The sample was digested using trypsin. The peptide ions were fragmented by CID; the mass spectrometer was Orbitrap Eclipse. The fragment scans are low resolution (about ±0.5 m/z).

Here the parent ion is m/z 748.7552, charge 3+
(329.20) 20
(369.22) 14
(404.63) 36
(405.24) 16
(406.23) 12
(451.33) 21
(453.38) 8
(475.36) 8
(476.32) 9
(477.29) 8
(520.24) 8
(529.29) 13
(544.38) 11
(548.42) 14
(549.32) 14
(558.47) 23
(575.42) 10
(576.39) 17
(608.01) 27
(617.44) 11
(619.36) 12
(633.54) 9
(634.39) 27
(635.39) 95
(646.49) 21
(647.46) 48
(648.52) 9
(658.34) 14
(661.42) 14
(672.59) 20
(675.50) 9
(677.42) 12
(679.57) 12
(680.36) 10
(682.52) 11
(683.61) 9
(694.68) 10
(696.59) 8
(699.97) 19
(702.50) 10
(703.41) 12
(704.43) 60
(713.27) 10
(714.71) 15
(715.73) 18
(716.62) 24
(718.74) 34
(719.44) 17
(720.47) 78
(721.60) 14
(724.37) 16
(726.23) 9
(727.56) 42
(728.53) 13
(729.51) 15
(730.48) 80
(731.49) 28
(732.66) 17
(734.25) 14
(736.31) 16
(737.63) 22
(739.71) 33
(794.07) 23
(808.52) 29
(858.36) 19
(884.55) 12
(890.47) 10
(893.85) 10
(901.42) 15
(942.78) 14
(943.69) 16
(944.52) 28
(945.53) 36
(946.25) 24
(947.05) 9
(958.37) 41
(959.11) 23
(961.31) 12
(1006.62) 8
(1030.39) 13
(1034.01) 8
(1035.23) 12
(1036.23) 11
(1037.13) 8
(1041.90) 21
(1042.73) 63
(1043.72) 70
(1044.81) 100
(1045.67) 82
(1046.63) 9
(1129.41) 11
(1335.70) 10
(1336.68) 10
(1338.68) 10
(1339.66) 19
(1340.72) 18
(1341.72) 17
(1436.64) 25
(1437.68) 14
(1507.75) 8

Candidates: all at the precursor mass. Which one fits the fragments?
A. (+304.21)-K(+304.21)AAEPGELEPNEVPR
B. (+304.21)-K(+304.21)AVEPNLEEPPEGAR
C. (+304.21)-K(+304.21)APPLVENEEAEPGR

C, namely (+304.21)-K(+304.21)APPLVENEEAEPGR.

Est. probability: 99%
Annotated peaks: {"329.20": "y3", "369.22": "b1++", "404.63": "b2++", "451.33": "y8++", "453.38": "b3++", "529.29": "y5", "558.47": "b5++", "608.01": "b6++", "658.34": "y6", "672.59": "b7++", "718.74": "y13++", "720.47": "b8-H2O++", "729.51": "b8++", "737.63": "b1", "794.07": "b9++", "808.52": "b2", "901.42": "y8", "958.37": "b12++", "1030.39": "y9", "1129.41": "y10", "1339.66": "y12", "1340.72": "y12 M+1", "1436.64": "y13", "1437.68": "y13 M+1", "1507.75": "y14"}